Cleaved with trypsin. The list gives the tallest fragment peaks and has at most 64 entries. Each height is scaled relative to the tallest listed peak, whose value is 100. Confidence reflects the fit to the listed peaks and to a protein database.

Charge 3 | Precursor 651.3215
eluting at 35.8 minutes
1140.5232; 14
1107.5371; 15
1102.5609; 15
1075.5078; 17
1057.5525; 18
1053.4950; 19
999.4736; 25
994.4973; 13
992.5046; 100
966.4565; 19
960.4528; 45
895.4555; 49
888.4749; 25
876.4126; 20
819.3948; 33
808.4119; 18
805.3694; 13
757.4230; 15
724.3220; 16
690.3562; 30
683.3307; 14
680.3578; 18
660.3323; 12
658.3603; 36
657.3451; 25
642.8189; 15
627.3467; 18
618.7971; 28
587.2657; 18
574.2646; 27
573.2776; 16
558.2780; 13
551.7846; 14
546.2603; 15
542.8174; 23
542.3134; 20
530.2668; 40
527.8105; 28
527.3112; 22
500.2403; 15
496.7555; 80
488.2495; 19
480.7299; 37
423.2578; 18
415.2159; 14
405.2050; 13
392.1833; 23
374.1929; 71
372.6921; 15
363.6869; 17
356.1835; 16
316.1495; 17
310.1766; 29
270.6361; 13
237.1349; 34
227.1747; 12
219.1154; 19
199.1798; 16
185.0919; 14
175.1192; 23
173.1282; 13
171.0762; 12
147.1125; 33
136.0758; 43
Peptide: VHHPSVSTDPSQQELYK
Probability: 0.99
Other possibilities: none in contention
Modifications: none | Formula: C85H130N24O29 | Calculated monoisotopic mass: 1950.9436 Da | Share of listed intensity explained: 48% | Neutral mass: 1950.943 Da
Annotated peaks:
- immonium Y, 136.0758
- y1, 147.1125
- int. PS, 185.0919
- b2, 237.1349
- b5-H2O++, 270.6361
- y2, 310.1766
- b3-H2O, 356.1835
- b7-H2O++, 363.6869
- b7++, 372.6921
- b3, 374.1929
- y3, 423.2578
- b9++, 480.7299
- y8++, 496.7555
- b5, 558.2780
- int. PSVSTD, 587.2657
- b6, 657.3451
- y5, 680.3578
- int. PSQQEL, 683.3307
- y6, 808.4119
- y7, 895.4555
- b9, 960.4528
- y8, 992.5046
- y9, 1107.5371